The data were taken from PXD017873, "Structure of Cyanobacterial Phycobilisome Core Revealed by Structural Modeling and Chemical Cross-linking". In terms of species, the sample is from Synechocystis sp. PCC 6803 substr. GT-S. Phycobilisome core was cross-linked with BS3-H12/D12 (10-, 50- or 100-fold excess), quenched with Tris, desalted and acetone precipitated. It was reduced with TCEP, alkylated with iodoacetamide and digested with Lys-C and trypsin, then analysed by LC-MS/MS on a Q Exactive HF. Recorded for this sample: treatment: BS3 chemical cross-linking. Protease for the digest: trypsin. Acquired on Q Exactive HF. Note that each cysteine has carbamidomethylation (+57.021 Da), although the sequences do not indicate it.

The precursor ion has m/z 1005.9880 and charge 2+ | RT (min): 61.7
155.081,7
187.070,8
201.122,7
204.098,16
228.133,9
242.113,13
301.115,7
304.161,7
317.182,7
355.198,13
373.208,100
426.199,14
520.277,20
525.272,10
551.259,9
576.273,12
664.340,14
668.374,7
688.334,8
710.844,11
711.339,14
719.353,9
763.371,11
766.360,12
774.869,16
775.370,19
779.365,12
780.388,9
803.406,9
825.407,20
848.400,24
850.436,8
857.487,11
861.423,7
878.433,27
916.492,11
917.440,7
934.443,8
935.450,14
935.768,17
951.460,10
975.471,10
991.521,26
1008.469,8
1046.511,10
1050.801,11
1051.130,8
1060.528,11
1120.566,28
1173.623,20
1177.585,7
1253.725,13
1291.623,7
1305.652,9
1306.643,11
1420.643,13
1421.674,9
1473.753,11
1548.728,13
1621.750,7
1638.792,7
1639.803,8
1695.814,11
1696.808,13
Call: GPAVNNQVGNPSAVGEFPGSL - 90%
Modified residues: none; Formula: C87H135N25O30; Calculated monoisotopic mass: 2009.9807 Da; Error: -9.6 ppm; Share of listed intensity explained: 30%; Bond coverage: 6 of 20; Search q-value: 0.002; Protein's organism: Synechocystis sp.; Peptide ends: one end was not made by the enzyme; Residues whose order the peaks leave open: G1-P2, A3-V8, G9-N10, P11-V14, G15-E16, P18-L21
Interpreted peaks:
b2	155.081
y2-H2O	201.122
int. AVG	228.133
int. PGS	242.113
y4-H2O	355.198
y4	373.208
y5	520.277
y7-H2O	688.334
b8-NH3	763.371
b8	780.388
b10-NH3	934.443
b10	951.460
y11	1060.528
b14	1305.652
b17-NH3	1621.750
b17	1638.792
b17 13C	1639.803